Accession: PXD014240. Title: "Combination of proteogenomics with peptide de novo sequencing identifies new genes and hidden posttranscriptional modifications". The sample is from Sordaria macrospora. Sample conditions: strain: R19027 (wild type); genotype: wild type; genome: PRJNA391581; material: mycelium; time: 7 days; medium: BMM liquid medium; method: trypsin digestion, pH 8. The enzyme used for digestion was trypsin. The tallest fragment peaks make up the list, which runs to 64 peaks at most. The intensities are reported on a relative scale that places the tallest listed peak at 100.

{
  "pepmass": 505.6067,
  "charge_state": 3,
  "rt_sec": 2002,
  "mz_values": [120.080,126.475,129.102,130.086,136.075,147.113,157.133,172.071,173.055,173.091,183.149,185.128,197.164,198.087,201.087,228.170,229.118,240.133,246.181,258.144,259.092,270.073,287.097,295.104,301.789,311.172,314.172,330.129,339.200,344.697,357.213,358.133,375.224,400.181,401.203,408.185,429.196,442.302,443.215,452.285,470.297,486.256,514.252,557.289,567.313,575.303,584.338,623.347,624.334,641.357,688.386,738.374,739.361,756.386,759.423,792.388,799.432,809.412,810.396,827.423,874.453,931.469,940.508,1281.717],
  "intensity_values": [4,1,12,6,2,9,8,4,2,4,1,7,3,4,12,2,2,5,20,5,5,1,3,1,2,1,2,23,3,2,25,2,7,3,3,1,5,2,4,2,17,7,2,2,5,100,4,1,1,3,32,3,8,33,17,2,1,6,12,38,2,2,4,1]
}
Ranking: {"KEVINGDALAEEVK": "high"}
PTMs: none; Formula: C65H111N17O24; Theoretical neutral mass: 1513.7988 Da; Matched intensity: 95%; Protein: CRAL-TRIO domain-containing protein (SMACR_03012, A0A8S8ZM19); Position in protein: 365-378; Organism: Sordaria macrospora; Neutral mass: 1513.798 Da; Residues the ladder does not order: K1-E2, A10-E11
Fragment matches: y1-H2O 129.102; y1-NH3 130.086; y1 147.113; internal AL-CO 157.133; internal NG 172.071; internal GD 173.055; internal AE-CO 173.091; internal AL 185.128; internal AE 201.087; y2-H2O 228.170; internal EV 229.118; b2-H2O 240.133; y2 246.181; b2 258.144; internal EE 259.092; internal NGD 287.097; internal LAE 314.172; internal AEE 330.129; b3-H2O 339.200; y6++ 344.697; b3 357.213; internal NGDA 358.133; y3 375.224; internal INGD 400.181; internal AEEV 429.196; a4 442.302; internal LAEE 443.215; b4-H2O 452.285; b4 470.297; y4-H2O 486.256; y10-H2O++ 514.252; y5-H2O 557.289; b5-NH3 567.313; y5 575.303; b5 584.338; b6-H2O 623.347; b6-NH3 624.334; b6 641.357; y6 688.386; b7-H2O 738.374; b7-NH3 739.361; b7 756.386; y7 759.423; a8 799.432; b8-H2O 809.412; b8-NH3 810.396; b8 827.423; y8 874.453; y9 931.469; b9 940.508